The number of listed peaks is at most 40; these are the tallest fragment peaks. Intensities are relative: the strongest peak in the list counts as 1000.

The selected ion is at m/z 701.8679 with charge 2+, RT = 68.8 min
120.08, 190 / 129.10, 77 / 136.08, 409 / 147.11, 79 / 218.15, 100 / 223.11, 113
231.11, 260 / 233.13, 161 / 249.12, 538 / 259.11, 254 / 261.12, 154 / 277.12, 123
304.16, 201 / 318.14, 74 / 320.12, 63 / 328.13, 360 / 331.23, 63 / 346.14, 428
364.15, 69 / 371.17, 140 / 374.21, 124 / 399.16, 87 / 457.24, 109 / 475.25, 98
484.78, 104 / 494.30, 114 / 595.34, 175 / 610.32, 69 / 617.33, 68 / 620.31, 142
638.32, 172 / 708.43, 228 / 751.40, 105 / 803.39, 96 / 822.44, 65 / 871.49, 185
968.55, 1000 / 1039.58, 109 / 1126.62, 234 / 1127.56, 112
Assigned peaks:
- 120.08: immonium F
- 129.10: y1-H2O
- 136.08: immonium Y
- 147.11: y1
- 218.15: y2
- 233.13: int PY-CO
- 249.12: a2
- 259.11: b2-H2O
- 261.12: int PY
- 277.12: b2
- 331.23: y3
- 346.14: b3-H2O
- 364.15: b3
- 374.21: int PYL
- 475.25: int PYLT
- 484.78: y8++
- 494.30: y4
- 595.34: y5
- 638.32: int PYLTY
- 708.43: y6
- 751.40: int PYLTYI
- 871.49: y7
- 968.55: y8
- 1039.58: y9
- 1126.62: y10
Candidate: EFSAPYLTYIAK
Match probability: 99%
Modified residues: none; Elemental formula: C68H99N13O19; Share of listed intensity explained: 73%; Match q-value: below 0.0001; From protein: Uroporphyrinogen decarboxylase (SMACR_04821, A0A8S8ZYJ6); Position in protein: 259-270; Measured neutral mass: 1401.721 Da

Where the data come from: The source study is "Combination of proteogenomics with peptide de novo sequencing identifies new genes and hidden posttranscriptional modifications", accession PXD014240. This one is from Sordaria macrospora. Sample details: strain: R19027 (wild type); genotype: wild type; genome: PRJNA391581; material: mycelium; time: 7 days; medium: BMM liquid medium; method: trypsin digestion, pH 8. The proteins underwent trypsin digestion.